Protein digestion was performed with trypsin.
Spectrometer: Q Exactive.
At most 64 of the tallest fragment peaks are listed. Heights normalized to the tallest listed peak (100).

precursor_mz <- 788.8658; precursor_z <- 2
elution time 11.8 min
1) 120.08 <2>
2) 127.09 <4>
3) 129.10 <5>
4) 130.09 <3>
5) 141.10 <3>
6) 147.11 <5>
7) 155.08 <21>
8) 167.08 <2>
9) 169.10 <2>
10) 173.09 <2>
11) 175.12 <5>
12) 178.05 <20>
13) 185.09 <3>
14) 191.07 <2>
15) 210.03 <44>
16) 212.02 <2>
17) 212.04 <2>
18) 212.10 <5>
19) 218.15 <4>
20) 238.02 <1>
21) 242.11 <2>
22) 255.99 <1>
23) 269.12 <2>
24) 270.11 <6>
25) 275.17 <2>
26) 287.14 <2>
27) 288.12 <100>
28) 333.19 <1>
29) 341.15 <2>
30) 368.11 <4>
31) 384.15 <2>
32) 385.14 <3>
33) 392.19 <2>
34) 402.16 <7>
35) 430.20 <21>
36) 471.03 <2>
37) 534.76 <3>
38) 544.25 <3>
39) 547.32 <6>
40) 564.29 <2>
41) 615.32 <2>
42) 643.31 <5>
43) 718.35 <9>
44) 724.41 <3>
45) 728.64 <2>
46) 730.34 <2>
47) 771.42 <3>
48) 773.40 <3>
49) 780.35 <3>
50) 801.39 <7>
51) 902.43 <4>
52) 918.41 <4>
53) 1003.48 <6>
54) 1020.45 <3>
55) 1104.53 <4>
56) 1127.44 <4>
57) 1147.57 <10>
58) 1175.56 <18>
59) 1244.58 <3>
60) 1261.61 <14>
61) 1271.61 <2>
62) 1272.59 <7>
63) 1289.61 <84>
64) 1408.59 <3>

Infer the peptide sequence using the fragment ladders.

Neutral precursor mass: 1575.717 Da, from m/z 788.8658 at charge 2+.

y ladder (C-terminus first), start = water + proton (19.018):
y2 191.07: +172.05 = a gap that may be D + G (this step gives no order)
y3 288.12: +97.05 = P
y4 402.16: +114.04 = N
Taking the last y ion from MH+ leaves 1174.56 = a stretch that the mass alone does not identify

b-ion ladder, read starting at the N-terminus, from a single proton (1.007):
b(n) 430.20: +429.19 = a stretch that the mass alone does not identify
b(n) 544.25: +114.05 = a gap consistent with N, or G + G
b(n) 643.31: +99.06 = V
b(n) 730.34: +87.03 = S
b(n) 801.39: +71.05 = A
b(n) 902.43: +101.04 = T
b(n) 1003.48: +101.05 = T
b(n) 1104.53: +101.05 = T
b(n) 1175.56: +71.03 = A
b(n) 1289.61: +114.05 = N
Beyond the last b ion, up to the whole peptide (MH+, less water): 269.10 = a stretch that the mass alone does not identify

Sequence with mass gaps: <gap 429.19><gap 114.05>VSATTTANP<gap 172.05>.

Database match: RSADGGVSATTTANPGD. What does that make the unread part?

The gap of 429.19 is RSAD, calculated 429.197.
The gap of 114.05 is GG, calculated 114.043.
The gap of 172.05 is GD, calculated 172.048.
Total: 1575.712 Da calculated, 1575.717 Da from the precursor.

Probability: 0.99
Assignments:
m/z 127.09: internal PG-CO
m/z 155.08: internal PG
m/z 173.09: internal AT
m/z 191.07: y2
m/z 212.10: internal NP
m/z 269.12: internal NPG
m/z 270.11: y3-H2O
m/z 287.14: internal TAN
m/z 288.12: y3
m/z 384.15: y4-H2O
m/z 385.14: y4-NH3
m/z 392.19: b9-H2O^2
m/z 402.16: y4
m/z 430.20: b4
m/z 544.25: b6
m/z 615.32: a7
m/z 643.31: b7
m/z 730.34: b8
m/z 780.35: parent-NH3^2
m/z 801.39: b9
m/z 902.43: b10
m/z 1003.48: b11
m/z 1104.53: b12
m/z 1147.57: a13
m/z 1175.56: b13
m/z 1261.61: a14
m/z 1271.61: b14-H2O
m/z 1272.59: b14-NH3
m/z 1289.61: b14